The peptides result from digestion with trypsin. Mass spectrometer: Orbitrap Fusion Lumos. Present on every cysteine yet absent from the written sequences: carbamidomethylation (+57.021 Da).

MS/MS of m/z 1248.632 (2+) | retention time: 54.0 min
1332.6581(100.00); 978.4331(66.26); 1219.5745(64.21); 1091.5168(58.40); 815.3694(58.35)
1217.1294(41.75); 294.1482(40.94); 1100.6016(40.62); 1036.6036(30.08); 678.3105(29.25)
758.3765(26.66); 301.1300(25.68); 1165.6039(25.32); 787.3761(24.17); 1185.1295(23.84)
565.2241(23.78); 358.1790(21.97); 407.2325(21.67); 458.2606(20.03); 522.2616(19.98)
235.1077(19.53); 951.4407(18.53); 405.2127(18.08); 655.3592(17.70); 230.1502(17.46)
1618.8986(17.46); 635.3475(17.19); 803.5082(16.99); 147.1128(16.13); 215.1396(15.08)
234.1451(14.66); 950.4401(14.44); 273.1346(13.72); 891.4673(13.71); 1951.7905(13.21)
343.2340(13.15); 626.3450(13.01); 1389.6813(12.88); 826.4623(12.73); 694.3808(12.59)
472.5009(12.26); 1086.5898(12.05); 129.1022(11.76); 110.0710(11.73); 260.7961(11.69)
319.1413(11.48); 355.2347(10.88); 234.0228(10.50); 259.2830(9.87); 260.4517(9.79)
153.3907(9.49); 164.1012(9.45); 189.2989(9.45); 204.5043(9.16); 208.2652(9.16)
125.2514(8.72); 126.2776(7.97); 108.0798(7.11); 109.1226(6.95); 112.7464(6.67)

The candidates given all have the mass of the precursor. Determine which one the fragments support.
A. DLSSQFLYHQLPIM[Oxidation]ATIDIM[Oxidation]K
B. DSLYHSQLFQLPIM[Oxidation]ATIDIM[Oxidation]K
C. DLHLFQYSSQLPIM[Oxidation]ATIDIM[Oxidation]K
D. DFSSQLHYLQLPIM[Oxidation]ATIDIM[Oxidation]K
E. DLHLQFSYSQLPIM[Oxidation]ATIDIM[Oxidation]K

D, which is DFSSQLHYLQLPIM[Oxidation]ATIDIM[Oxidation]K. How many b and y ions match? 9 for A, 8 for B, 8 for C, 12 for D and 8 for E.

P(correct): 99%
Identified fragments:
imm. H 110.0710
y1-H2O 129.1022
y1 147.1128
TI internal 215.1396
y2-CH4SO 230.1502
a2 235.1077
HY-CO internal 273.1346
y2 294.1482
HY internal 301.1300
y3-CH4SO 343.2340
LQL internal 355.2347
PIM[Oxidation] internal 358.1790
YLQ internal 405.2127
y3 407.2325
y4-CH4SO 458.2606
y4 522.2616
b5 565.2241
y5 635.3475
b6 678.3105
a7 787.3761
b7 815.3694
a8 950.4401
b8 978.4331
b9 1091.5168
y10-CH4SO 1100.6016
b10 1219.5745
b11 1332.6581